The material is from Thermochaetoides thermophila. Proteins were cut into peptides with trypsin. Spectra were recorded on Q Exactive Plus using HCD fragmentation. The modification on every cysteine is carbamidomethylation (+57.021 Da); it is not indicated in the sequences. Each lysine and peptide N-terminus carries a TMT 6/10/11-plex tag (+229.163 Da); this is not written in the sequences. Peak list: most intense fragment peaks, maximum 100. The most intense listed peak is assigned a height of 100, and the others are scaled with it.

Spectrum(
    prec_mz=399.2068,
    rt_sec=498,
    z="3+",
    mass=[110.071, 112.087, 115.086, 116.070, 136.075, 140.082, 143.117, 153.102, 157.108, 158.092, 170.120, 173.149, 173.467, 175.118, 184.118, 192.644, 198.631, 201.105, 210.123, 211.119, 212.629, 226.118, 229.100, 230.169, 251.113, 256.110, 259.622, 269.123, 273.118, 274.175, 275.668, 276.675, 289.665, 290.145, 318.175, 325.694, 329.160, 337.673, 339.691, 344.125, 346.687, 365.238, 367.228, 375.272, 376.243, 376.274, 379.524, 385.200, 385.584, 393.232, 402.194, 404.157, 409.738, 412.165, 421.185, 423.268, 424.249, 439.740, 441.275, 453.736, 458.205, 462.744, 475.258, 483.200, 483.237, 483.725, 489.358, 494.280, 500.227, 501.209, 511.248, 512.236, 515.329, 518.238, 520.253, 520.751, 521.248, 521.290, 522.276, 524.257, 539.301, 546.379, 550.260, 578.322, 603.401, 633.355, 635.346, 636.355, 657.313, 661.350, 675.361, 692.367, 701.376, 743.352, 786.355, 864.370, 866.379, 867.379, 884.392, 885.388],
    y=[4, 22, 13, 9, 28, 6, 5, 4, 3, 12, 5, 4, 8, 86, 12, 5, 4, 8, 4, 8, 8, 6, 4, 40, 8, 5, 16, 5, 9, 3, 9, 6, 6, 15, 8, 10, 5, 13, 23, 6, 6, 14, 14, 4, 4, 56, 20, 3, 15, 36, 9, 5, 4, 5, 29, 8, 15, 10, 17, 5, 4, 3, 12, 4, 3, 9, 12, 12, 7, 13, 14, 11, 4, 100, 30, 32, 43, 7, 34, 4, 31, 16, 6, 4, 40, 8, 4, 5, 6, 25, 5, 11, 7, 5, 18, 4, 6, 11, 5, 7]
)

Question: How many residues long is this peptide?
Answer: It has 7 residues.

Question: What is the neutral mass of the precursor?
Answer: (m/z − 1.00728) × 3 = 1194.599 Da.

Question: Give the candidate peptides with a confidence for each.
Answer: YERPMDR (99%)

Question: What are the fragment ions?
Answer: 112.087 (imm. R-NH3), 136.075 (imm. Y), 157.108 (y1-H2O), 158.092 (y1-NH3), 175.118 (y1), 201.105 (internal PM-CO), 229.100 (internal PM), 230.169 (intact tag), 259.622 (y4++), 273.118 (y2-NH3), 290.145 (y2), 329.160 (y5-NH3++), 337.673 (y5++), 339.691 (b3++), 344.125 (internal PMD), 365.238 (a1), 385.200 (internal RPM), 393.232 (b1), 402.194 (y6++), 404.157 (y3-NH3), 421.185 (y3), 453.736 (b5++), 494.280 (a2), 500.227 (y4-H2O), 501.209 (y4-NH3), 511.248 (b6++), 518.238 (y4), 522.276 (b2), 657.313 (y5-NH3), 661.350 (b3-NH3), 786.355 (y6-NH3)

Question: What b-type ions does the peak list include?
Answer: b1, b2, b3, b5 and b6.